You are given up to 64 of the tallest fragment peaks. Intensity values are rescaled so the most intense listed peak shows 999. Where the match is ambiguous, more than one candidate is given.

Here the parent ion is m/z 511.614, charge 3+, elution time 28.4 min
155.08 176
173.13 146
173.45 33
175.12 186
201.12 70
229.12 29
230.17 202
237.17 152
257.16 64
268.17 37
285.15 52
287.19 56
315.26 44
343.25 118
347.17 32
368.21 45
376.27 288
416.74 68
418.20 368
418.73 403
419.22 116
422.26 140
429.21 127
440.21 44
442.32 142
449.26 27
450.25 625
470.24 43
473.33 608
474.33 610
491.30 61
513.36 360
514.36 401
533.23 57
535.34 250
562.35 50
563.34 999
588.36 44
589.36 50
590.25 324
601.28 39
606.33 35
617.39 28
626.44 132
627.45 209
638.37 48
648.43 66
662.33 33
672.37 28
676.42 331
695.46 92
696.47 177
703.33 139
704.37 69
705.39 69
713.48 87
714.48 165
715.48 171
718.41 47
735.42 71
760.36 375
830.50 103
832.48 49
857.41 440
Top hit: (+229.16)-GYIIPGLGDAGDR - secure, 99%
Modifications: a TMT 6/10/11-plex tag on the N-terminus | Molecular formula: C65[13C]4H110N17[15N]O21 | Intensity explained: 48% | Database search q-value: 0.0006
Matched peaks:
y1	175.12
y3	347.17
y4	418.20
y5	533.23
y6	590.25
y7	703.33
y8	760.36
y9	857.41
y9++	429.21
b1	287.19
b2	450.25
b3	563.34
b4	676.42
b6	830.50
a2	422.26
a3	535.34
a4	648.43
int. PG	155.08
int. IPG	268.17
int. PGLGD	440.21
intact tag	230.17
Another precursor seems to contribute: (+229.16)-IVAISLDDPK(+229.16) (3+, m/z 510.32): y1 376.27, b2 442.32, y2 473.33, b3 513.36, y3 588.36, b4 626.44, b5 713.48

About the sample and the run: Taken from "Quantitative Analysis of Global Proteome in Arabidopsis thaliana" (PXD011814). This one is from Arabidopsis thaliana. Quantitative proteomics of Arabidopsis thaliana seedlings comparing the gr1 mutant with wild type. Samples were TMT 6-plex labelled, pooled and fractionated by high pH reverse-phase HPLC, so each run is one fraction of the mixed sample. Sample conditions: material: seedling. Cleaved with trypsin. For these measurements the instrument was Q Exactive and fragmentation was done by HCD.